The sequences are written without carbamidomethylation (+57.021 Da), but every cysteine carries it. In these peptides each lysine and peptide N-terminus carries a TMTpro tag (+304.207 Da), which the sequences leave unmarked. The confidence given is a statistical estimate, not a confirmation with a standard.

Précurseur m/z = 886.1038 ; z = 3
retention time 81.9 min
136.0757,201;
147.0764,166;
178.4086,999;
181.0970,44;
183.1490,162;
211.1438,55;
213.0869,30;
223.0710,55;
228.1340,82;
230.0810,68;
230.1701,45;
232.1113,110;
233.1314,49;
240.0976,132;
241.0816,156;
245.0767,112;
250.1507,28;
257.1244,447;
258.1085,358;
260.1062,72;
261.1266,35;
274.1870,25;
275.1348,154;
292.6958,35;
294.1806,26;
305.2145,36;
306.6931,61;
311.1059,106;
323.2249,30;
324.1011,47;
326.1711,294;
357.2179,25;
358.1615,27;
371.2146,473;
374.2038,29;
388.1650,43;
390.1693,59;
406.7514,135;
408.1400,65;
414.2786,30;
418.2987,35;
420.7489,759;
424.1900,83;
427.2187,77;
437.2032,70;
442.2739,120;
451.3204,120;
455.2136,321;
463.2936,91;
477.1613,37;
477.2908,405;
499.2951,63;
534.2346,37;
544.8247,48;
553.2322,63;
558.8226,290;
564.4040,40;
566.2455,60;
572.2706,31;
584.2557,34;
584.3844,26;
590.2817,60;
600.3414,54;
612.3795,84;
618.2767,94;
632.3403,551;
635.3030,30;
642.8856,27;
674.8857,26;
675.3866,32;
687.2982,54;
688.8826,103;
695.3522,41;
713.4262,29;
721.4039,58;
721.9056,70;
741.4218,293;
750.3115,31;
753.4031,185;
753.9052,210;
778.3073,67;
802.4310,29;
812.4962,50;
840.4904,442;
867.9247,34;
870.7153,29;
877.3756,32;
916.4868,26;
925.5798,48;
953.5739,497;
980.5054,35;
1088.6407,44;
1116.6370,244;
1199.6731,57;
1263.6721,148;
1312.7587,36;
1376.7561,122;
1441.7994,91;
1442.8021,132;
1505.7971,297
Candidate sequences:
1) HGLEVIYM(ox)IEPIDEYCVQQ | confident
Modified residues: oxidation on M8 | Elemental formula: C112[13C]7H183N25[15N]2O37S2 | Error: +0.4 ppm | Backbone bonds with an ion: 15 of 18 | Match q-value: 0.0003 | Protein: Heat shock protein HSP 90-alpha (HSP90AA1, P07900) | Protein's organism: Homo sapiens | Neutral mass: 2655.290 Da | Cleavage: one end was not made by the enzyme | Order not fixed by the main ion series: P11-E14
Fragment matches: 420.7489 (b5++), 632.3403 (b8++), 953.5739 (b6+), 371.2146 (b4++), 257.1244 (y2-H2O+), 840.4904 (b5+), 477.2908 (b6++), 258.1085 (y2-NH3+), 455.2136 (internal-EPID), 1505.7971 (b10+), 326.1711 (internal-PID), 741.4218 (b4+), 558.8226 (b7++), 1116.6370 (b7+), 753.9052 (b10++ M+1), 136.0757 (Imm-Y), 753.4031 (b10++), 147.0764 (y1+), 183.1490 (internal-PI-CO), 275.1348 (y2+), 1263.6721 (b8+), 1442.8021 (b10-CH4SO+ M+1), 1376.7561 (b9+), 442.2739 (b1+), 245.0767 (internal-DE), 232.1113 (internal-CV-CO), 311.1059 (internal-YM(ox)), 688.8826 (b9++), 618.2767 (internal-PIDEY), 1441.7994 (b10-CH4SO+), 612.3795 (b3+), 424.1900 (internal-IYM(ox)), 228.1340 (internal-VQ), 260.1062 (internal-CV), 778.3073 (internal-PIDEYC), 408.1400 (internal-DEY), 499.2951 (b2+), 553.2322 (internal-YM(ox)IE), 306.6931 (b3++), 390.1693 (internal-M(ox)IE), 1199.6731 (b8-CH4SO+), 211.1438 (internal-PI), 812.4962 (a5+), 233.1314 (internal-M(ox)I-CO), 925.5798 (a6+), 324.1011 (internal-YC), 1088.6407 (a7+), 388.1650 (internal-CVQ), 534.2346 (y4+), 305.2145 (cleaved tag), 1312.7587 (b9-CH4SO+), 261.1266 (internal-M(ox)I), 980.5054 (b14++), 414.2786 (a1+), 374.2038 (y3+), 713.4262 (a4+), 250.1507 (b2++), 358.1615 (internal-IDE), 584.3844 (a3+)

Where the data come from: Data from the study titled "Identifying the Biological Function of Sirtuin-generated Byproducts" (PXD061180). Sample from Homo sapiens. The sample: strain: HCT116; material: cell lysate; extract: soluble fraction after 48-58 °C heat gradient; multiplexed treatments: water control, O-acetyl-ADP-ribose, ADP-ribose, nicotinamide, NAD, AMP (1 mM each). The enzyme used for digestion was trypsin. These are HCD spectra acquired on Orbitrap Fusion Lumos.